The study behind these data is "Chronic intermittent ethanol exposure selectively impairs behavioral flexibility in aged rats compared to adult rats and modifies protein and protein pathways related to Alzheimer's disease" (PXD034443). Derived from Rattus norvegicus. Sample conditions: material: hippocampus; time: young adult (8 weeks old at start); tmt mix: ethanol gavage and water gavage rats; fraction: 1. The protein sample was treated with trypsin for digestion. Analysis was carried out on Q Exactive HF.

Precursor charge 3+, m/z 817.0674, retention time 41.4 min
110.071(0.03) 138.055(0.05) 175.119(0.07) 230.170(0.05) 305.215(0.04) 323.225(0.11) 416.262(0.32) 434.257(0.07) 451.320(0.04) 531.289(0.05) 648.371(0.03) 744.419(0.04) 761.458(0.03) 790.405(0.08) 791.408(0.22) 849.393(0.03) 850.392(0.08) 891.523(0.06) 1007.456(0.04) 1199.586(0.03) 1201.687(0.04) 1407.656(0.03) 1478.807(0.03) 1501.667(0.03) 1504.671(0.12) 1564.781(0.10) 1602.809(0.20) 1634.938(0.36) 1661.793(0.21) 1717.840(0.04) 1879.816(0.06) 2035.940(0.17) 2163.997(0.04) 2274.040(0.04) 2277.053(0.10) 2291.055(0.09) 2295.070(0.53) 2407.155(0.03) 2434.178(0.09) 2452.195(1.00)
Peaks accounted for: 175.119 = y1 | 416.262 = y3 | 531.289 = y4 | 790.405 = y7 | 849.393 = b5 | 1007.456 = b7 | 305.215 = whole tag
Peptide: [TMTpro]-GNEEDTGLNPGRDSATN[Deamidated]QIR
P(correct): 90%
Mods: a TMTpro tag on the N-terminus and deamidation on N17; Chemical formula: C92[13C]7H162N30[15N]2O40; Precursor error: +0.1 ppm; Matched intensity: 13%; Bonds covered: 6 of 19; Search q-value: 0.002; Protein: Receptor-type tyrosine-protein phosphatase zeta (Ptprz1, Q62656); Residues the ladder does not order: G1-D5, T6-G7, L8-D13, S14-T16, Q18-I19